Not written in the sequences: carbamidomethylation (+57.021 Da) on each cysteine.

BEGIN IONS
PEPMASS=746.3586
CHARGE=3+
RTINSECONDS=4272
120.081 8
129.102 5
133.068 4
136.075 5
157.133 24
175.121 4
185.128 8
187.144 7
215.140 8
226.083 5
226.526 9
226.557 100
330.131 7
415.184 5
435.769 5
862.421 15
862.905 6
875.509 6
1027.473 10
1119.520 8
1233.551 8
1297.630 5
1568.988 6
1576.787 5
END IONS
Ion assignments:
mz,ion
862.421,y7+
1119.520,y9+
1233.551,y10+
185.128,b2+
415.184,b4+
129.102,y1-H2O+
157.133,a2+
120.081,F immonium
Rank 1: AIDDVFETLNQESEEDRVK (highly likely)
Modified residues: none
Theoretical neutral mass: 2236.0495 Da
Mass error: +2.0 ppm
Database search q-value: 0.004
Neutral mass: 2236.054 Da
Residues the ladder does not order: A1-I2, V5-L9, Q11-E12, S13-K19

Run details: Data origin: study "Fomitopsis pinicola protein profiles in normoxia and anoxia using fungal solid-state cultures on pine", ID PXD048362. Sample organism: Fomitopsis pinicola. Protein digestion was performed with trypsin. Measurements were performed with Orbitrap Exploris 480 as the instrument.